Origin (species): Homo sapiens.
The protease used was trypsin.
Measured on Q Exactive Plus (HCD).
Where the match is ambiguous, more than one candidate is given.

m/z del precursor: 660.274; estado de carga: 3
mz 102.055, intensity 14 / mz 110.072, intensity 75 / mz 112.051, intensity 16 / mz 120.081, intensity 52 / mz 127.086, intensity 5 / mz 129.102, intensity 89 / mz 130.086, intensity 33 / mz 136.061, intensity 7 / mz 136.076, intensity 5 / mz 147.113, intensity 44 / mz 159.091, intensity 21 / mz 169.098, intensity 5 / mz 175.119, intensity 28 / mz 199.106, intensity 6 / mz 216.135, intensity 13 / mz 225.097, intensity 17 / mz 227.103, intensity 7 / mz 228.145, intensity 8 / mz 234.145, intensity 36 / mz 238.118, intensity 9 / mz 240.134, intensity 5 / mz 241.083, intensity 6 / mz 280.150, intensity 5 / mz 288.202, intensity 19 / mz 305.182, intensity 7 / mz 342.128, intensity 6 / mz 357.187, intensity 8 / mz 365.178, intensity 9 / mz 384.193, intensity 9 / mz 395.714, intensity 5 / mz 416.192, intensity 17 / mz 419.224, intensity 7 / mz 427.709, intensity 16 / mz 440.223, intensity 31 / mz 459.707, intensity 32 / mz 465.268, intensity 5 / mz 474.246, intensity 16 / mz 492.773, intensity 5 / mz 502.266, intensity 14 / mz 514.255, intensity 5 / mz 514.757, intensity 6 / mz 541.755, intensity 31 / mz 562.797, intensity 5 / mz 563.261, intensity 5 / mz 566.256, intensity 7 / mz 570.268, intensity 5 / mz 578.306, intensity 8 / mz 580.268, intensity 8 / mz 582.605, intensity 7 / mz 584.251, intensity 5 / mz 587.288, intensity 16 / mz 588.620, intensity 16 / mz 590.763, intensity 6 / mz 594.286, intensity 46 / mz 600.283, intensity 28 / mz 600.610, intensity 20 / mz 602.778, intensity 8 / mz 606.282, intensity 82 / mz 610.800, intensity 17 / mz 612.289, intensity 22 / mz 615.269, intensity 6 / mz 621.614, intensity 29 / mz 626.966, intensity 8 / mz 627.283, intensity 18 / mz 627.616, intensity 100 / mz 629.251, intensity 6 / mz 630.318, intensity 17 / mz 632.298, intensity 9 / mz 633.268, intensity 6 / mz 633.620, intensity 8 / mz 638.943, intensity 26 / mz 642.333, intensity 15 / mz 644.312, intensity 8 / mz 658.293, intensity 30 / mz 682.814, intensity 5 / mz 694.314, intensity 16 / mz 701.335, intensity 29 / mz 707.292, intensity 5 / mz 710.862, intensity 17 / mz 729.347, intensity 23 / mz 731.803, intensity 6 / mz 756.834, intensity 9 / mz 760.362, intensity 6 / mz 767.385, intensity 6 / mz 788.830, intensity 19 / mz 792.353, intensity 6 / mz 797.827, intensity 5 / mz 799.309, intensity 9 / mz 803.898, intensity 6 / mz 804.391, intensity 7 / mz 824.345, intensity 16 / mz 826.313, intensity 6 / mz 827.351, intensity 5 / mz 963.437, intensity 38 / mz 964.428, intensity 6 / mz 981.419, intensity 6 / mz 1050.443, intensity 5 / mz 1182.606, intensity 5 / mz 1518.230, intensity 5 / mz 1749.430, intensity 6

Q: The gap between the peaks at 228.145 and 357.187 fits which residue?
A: The two peaks differ by 129.042; this matches glutamate (E), residue mass 129.043.

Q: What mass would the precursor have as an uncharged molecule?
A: 1977.800 Da, where the mass equals 3 times (m/z − 1.00728).

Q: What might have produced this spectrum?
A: RAET[Phospho]FGGFDSHQM[Oxidation]NASK - near certain, 99%

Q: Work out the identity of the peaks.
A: 102.06 imm. E, 110.07 imm. H, 120.08 imm. F, 129.10 y1-H2O, 130.09 y1-NH3, 147.11 y1, 216.14 y2-H2O, 225.10 int SH, 228.15 b2, 234.15 y2, 305.18 y3, 357.19 b3, 384.19 y7-CH4SO++, 416.19 y7++, 419.22 y4, 427.71 y8-CH4SO++, 440.22 b4-H3PO4, 459.71 y8++, 566.26 y5, 587.29 b5-H3PO4, 590.76 y10++, 627.62 prec-H3PO4+++, 630.32 y6-CH4SO, 638.94 prec-CH4SO+++, 644.31 b6-H3PO4, 658.29 b12-H3PO4++, 694.31 y6, 701.34 b7-H3PO4, 707.29 b12++, 731.80 b13-H3PO4++, 788.83 b14-H3PO4++, 799.31 b7, 824.35 b15-H3PO4++, 827.35 y15-H3PO4++, 963.44 b9-H3PO4, 1050.44 b10-H3PO4

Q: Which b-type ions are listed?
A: b2, b3, b7 and b12.